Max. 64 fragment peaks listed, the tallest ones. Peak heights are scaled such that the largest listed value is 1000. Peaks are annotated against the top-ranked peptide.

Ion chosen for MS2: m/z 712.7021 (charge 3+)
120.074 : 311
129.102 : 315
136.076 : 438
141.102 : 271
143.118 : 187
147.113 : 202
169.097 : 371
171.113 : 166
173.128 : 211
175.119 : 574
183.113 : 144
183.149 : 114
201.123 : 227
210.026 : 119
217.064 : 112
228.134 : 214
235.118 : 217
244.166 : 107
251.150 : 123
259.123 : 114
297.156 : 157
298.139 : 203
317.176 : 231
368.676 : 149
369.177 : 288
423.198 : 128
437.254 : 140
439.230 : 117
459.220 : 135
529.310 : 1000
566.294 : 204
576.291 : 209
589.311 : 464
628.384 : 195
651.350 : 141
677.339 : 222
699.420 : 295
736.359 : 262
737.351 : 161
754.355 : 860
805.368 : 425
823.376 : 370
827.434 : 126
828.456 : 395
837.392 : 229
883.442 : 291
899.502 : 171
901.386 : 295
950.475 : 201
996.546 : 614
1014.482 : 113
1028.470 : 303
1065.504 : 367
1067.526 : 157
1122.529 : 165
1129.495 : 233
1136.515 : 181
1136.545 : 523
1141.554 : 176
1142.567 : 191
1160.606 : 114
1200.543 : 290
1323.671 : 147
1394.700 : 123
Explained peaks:
136.076	imm(Y)
175.119	y1
228.134	b2
439.230	y3
576.291	y4
677.339	y5
1160.606	y9
1323.671	y10
1394.700	y11
Suggested sequence: INPAQAFAYQELITHYTR [good, 90%]
Share of listed intensity explained: 13%
Cleavages seen: 8 of 17
Organism: Candidatus Methylomirabilis
Order not fixed by the main ion series: I1-N2, P3-F7, Q10-I13, Y16-T17
Probably mixed in: HPSGPLM[Oxidation]SIADLM[Oxidation]GMEYVR, 3+, precursor 712.67. Ions: b2 235.118, y3 437.254, y4 566.294, b6 589.311, y6 754.355, b8 823.376, y7 901.386, y8 1014.482, b11 1122.529, y9 1129.495, y10 1200.543

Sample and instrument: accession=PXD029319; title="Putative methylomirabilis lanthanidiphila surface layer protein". Sample: Candidatus Methylomirabilis lanthanidiphila. Sample details: material: enriched S-layer patches from bioreactor enrichment culture; medium: nitrite mineral medium with methane; extract: S-layer enrichment (SDS boiling, ultracentrifugation). Digestion of the proteins employed trypsin. Instrument: Q Exactive.